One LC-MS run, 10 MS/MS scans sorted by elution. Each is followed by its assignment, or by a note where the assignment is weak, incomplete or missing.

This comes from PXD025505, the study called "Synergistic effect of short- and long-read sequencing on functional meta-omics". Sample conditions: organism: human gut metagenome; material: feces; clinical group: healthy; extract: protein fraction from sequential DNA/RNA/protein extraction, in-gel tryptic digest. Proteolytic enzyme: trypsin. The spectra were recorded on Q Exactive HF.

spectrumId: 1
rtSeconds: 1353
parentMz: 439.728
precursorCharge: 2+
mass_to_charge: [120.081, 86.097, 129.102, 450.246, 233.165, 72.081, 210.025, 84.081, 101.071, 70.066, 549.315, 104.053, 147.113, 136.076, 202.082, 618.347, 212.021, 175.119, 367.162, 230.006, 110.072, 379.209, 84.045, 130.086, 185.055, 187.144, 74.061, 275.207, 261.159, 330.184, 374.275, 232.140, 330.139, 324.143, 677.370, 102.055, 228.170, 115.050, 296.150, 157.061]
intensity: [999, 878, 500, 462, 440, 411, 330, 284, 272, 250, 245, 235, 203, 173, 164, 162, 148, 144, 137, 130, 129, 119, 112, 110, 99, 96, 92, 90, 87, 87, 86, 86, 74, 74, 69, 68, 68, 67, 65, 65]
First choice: SNQVAFGR (confidence 0.99)
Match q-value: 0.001 | Measured neutral mass: 877.441 Da | Residues whose order the peaks leave open: S1-N2
Peak identities:
Imm-V	72.081
Imm-Q-NH3	84.045
Imm-Q	101.071
Imm-F	120.081
y1	175.119
b2-NH3	185.055
b2	202.082
y2	232.140
b3	330.139
y3	379.209
y4	450.246
y5	549.315
y6	677.370

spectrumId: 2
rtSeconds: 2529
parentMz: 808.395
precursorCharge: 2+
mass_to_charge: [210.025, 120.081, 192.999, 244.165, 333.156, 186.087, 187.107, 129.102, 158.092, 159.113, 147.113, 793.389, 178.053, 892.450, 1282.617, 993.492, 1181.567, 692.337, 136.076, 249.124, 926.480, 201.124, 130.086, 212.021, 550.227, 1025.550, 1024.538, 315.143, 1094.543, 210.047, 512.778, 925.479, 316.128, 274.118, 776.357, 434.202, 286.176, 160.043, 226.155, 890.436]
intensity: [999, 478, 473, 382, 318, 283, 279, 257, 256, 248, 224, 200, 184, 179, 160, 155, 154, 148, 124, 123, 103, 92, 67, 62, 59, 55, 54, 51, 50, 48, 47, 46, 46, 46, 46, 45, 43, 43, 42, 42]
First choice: NAFTSTTVTGNNYPK picked at isotope +1 (confidence 0.99)
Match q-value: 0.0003 | Measured neutral mass: 1614.775 Da (M+1 peak) | Residues whose order the peaks leave open: N1-A2, G10-Y13
Peak identities:
Imm-F	120.081
y1-H2O	129.102
y1-NH3	130.086
Imm-Y	136.076
y1	147.113
a2	158.092
b2	186.087
internal-TV	201.124
y2-H2O	226.155
y2	244.165
internal-FT	249.124
b3-H2O	315.143
b3-NH3	316.128
b3	333.156
b4	434.202
y6	692.337
y7-NH3	776.357
y7	793.389
y8	892.450
y9	993.492
y10	1094.543
y11	1181.567
y12	1282.617

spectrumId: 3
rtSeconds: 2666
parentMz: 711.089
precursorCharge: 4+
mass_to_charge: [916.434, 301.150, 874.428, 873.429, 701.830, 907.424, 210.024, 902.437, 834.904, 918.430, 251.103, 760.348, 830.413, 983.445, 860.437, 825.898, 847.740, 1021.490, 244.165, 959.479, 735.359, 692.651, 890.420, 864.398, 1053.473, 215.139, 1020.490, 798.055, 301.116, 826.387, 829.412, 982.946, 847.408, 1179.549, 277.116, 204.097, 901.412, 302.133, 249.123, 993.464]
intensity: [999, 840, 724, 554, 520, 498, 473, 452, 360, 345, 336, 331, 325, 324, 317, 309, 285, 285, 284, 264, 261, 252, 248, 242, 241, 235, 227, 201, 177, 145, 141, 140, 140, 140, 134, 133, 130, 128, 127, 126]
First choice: TAEFLWQEGHTAHATREEAEAEAQK picked at isotope +1 (confidence 0.65)
Measured neutral mass: 2840.327 Da (M+1 peak)
Peak identities:
b3	302.133
y13(2+)	735.359
y20(3+)	760.348
y21(3+)	798.055
y17(2+)	918.430
y18(2+)	982.946
b17(2+)	983.445

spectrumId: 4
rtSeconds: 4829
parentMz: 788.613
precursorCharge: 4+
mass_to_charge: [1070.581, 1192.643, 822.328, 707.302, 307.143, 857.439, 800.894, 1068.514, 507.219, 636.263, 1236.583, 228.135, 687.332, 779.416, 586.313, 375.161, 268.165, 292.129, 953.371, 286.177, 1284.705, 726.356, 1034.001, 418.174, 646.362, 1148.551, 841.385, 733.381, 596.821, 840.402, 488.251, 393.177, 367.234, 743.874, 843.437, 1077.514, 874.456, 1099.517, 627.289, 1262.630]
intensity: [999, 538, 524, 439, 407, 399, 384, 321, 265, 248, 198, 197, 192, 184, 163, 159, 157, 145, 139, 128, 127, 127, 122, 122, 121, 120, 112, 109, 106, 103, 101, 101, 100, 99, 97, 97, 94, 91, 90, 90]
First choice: NLFDHVNIDPAHINLPDGTNMDAEAEC(cam)K picked at isotope +1 (confidence 0.95)
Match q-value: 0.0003 | Measured neutral mass: 3150.423 Da (M+1 peak) | Residues whose order the peaks leave open: N1-L2, F3-H5, I8-D9, P10-A11, P16-N20, A25-E26, C27-K28
Peak identities:
b2	228.135
y2	307.143
y3-H2O	418.174
y4	507.219
b5	627.289
y5	636.263
internal-PAHINL	646.362
b12(2+)	687.332
y6	707.302
b6	726.356
b13(2+)	743.874
b14(2+)	800.894
y7	822.328
b7	840.402
b15(2+)	857.439
y8	953.371
b19-NH3(2+)	1034.001
b9	1068.514
b10-NH3	1148.551
b11	1236.583

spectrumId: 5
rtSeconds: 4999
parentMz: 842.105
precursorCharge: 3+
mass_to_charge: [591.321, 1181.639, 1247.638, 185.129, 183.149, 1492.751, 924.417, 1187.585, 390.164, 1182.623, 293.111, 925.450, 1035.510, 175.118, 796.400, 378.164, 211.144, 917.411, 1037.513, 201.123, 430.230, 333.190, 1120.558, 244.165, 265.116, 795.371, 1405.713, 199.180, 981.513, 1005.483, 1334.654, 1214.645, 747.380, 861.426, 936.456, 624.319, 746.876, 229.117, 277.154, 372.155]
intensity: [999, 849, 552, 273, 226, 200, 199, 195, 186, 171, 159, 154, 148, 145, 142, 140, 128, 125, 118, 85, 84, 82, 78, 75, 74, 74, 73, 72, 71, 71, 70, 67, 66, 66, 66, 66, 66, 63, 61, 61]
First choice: LAVDYLQEVSGTETLNKDTLWK picked at isotope +1 (confidence 0.90)
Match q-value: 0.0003 | Measured neutral mass: 2523.293 Da (M+1 peak) | Residues whose order the peaks leave open: L1-A2, D4-Y5, L6-E8, G11-T12, E13-L20, W21-K22
Peak identities:
b2	185.129
y2	333.190
internal-VDY	378.164
y10(2+)	624.319
y13(2+)	746.876
y13(2+)+i	747.380
y14(2+)	796.400
y17(2+)	981.513
y19(2+)	1120.558
y10	1247.638
y12	1405.713
y13	1492.751

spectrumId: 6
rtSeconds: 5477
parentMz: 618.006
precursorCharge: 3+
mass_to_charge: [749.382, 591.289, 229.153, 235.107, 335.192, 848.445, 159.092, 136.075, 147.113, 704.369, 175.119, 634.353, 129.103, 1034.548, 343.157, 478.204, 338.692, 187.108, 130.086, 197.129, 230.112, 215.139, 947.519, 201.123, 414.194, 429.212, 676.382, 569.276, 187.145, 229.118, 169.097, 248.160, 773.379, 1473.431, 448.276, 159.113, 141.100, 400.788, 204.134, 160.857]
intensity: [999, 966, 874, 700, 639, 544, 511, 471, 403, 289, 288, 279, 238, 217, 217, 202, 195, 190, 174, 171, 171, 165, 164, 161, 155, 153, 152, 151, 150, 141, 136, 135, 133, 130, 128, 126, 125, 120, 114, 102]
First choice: IPDHQILSVVDWLSTK picked at isotope +1 (confidence 0.99)
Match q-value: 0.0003 | Measured neutral mass: 1850.996 Da (M+1 peak) | Residues whose order the peaks leave open: I1-Q5
Peak identities:
y1-H2O	129.103
y1-NH3	130.086
y1	147.113
y3-H2O(2+)	159.092
internal-SV-CO	159.113
internal-SV-H2O	169.097
internal-SV	187.108
internal-LS	201.123
y2	248.160
y3	335.192
y4	448.276
internal-PDHQ	478.204
b5	591.289
y5	634.353
b6	704.369
y6	749.382
y7	848.445
y8	947.519
y9	1034.548

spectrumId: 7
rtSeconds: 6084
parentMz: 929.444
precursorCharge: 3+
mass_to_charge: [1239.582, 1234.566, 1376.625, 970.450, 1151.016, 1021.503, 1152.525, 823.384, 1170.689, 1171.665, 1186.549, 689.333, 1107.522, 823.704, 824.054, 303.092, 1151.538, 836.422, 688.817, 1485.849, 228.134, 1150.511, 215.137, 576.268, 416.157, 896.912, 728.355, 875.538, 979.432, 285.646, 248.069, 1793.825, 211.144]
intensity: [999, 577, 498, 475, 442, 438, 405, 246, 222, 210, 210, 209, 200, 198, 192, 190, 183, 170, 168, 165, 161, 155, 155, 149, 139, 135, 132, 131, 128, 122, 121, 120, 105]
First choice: GLFPASC(cam)IFSTDLHSMGQFIQEGSR picked at isotope +1 (confidence 0.90)
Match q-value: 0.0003 | Measured neutral mass: 2785.310 Da (M+1 peak) | Residues whose order the peaks leave open: G1-F3, P4-A5, S6-I8, S10-L13, G17-Q18, F19-I20, Q21-R25
Peak identities:
internal-SC(cam)	248.069
internal-PASC(cam)	416.157
y5	576.268
y12(2+)	688.817
y7	836.422
y16(2+)	896.912
y17(2+)	970.450
y9	1021.503
y20(2+)	1150.511
y20(2+)+i	1151.016
y10	1152.525
y22(2+)	1234.566
y11	1239.582
y12	1376.625

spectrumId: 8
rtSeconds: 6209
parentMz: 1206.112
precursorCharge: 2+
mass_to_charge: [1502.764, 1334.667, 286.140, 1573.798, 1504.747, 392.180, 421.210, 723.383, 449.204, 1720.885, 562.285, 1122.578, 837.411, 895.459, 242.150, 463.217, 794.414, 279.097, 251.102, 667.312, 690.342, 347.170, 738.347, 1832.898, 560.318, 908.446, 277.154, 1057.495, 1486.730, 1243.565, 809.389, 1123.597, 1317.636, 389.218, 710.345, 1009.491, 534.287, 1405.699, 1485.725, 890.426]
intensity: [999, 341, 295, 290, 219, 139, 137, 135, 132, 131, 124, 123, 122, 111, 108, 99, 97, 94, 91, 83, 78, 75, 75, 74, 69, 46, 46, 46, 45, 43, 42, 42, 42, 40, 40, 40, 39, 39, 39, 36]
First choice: AVDYLQFAPAPDLNTAYNWLK picked at isotope +1 (confidence 0.99)
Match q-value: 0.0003 | Measured neutral mass: 2410.209 Da (M+1 peak) | Residues whose order the peaks leave open: A1-D3, P11-D12, N18-K21
Peak identities:
internal-LQ	242.150
internal-DY-CO	251.102
internal-YL	277.154
internal-DY	279.097
b3	286.140
internal-QFA	347.170
internal-LQF	389.218
internal-DYL	392.180
a4	421.210
b4	449.204
a5	534.287
y4	560.318
b5	562.285
b6	690.342
y5	723.383
y6	794.414
b7	837.411
b8-H2O	890.426
y7	895.459
b8	908.446
y8	1009.491
y9	1122.578
y11-NH3	1317.636
y11	1334.667
y12	1405.699
y13-NH3	1485.725
y13-NH3+i	1486.730
y13	1502.764
y14	1573.798
y15	1720.885
b17-H2O	1832.898

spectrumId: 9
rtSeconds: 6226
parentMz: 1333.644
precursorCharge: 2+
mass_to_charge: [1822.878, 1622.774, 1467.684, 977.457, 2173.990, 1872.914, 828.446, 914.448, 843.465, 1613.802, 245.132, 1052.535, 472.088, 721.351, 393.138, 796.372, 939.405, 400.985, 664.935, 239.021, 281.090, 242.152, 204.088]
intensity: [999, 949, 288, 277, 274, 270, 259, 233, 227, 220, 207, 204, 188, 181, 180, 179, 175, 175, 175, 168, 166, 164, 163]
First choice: MATPDPMVTVGVMC(cam)QGFPVEMIVR picked at isotope +1 (confidence 0.60)
Measured neutral mass: 2665.273 Da (M+1 peak)
Peak identities:
y7	843.465
y14	1622.774
y16	1822.878

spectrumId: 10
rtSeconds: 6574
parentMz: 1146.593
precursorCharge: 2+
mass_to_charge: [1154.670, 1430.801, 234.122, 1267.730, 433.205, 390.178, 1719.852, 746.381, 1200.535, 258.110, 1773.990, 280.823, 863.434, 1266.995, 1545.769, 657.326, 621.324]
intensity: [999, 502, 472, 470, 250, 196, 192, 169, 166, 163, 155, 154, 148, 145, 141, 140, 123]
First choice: NFQENDIYLPIVVLEELDK picked at isotope +1 (confidence 0.90)
Measured neutral mass: 2291.171 Da (M+1 peak) | Residues whose order the peaks leave open: N1-Q3, E4-I7, P10-V13, L14-K19
Peak identities:
a2	234.122
b3	390.178
y6	746.381
y10	1154.670
y11	1267.730
y12	1430.801
b13	1545.769